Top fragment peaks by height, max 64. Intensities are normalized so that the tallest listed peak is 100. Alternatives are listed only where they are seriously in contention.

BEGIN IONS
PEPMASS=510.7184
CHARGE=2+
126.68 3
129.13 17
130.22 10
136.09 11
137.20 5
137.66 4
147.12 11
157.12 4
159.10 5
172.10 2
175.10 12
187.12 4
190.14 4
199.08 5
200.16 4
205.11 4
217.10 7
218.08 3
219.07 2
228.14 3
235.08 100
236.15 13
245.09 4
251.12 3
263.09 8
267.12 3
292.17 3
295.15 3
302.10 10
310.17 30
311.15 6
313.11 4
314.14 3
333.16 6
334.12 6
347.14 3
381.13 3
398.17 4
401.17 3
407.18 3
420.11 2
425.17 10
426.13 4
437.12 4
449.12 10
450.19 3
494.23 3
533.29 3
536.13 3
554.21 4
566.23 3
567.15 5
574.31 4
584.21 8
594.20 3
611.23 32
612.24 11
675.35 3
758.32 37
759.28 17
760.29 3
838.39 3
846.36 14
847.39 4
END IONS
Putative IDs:
#1 DFFGEDYK (prob. 99%)
Calculated monoisotopic mass: 1019.4236 Da; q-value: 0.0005; From protein: Transketolase-like (Tery_0721, Q118C1); Taxon: Trichodesmium erythraeum; Observed mass: 1019.422 Da; Residues the ladder does not order: D1-F2
Peak labels:
mz,ion
129.13,y1-H2O+
136.09,immonium Y
147.12,y1+
235.08,a2+
245.09,b2-H2O+
263.09,b2+
292.17,y2-H2O+
310.17,y2+
407.18,y3-H2O+
425.17,y3+
449.12,b4-H2O+
450.19,b4-H2O+ M+1
536.13,y4-H2O+
554.21,y4+
594.20,y5-NH3+
611.23,y5+
612.24,y5+ M+1
758.32,y6+
759.28,y6+ M+1
846.36,a7+

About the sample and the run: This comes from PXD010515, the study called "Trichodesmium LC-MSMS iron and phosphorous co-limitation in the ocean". The specimen is from Trichodesmium erythraeum IMS101. Conditions of this sample: strain: IMS101. Protein cleavage by trypsin. Data acquired on Orbitrap Fusion. MS2 resolution: low (0.5 m/z tolerance).